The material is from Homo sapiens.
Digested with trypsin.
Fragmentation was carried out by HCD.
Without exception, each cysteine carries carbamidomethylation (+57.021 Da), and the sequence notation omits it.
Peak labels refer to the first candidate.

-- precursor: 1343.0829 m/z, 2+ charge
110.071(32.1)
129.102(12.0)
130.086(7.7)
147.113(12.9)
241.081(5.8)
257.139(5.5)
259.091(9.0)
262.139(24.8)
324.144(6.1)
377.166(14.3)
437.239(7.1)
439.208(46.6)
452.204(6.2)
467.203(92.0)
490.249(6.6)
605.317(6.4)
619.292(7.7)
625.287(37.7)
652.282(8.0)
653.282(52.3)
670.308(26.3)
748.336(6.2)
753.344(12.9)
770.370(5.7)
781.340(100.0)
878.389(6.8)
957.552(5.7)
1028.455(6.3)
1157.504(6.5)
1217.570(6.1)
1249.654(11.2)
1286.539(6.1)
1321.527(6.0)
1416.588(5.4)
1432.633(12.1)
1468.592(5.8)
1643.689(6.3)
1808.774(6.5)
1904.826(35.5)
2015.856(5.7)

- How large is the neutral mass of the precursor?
  First m/z − 1.00728, then × 2: 2684.151 Da.

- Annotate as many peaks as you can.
    110.071 imm H
  129.102 y1-H2O
  130.086 y1-NH3
  147.113 y1
  241.081 int(EE-H2O)
  259.091 int(EE)
  262.139 y2
  324.144 int(HW)
  377.166 y3
  437.239 int(PPLE)
  439.208 a4
  452.204 int(HWQ)
  467.203 b4
  490.249 y4
  619.292 y5
  625.287 a5
  653.282 b5
  748.336 y6
  753.344 a6
  781.340 b6
  878.389 b7
  1217.570 b10
  1321.527 y11
  1468.592 y12
  1808.774 b15
  1904.826 y16
  2015.856 y17-NH3

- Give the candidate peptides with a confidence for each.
  1. [-17.0265]-QAFHWQPPLEFGEEEEEEIDDK, 99%

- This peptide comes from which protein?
  NK-tumor recognition protein (NKTR, P30414), residues 1012 to 1033.

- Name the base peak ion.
  m/z 781.340 = b6; the first 6 residues (QAFHWQ), charge 1+.

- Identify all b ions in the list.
  b4, b5, b6, b7, b10 and b15.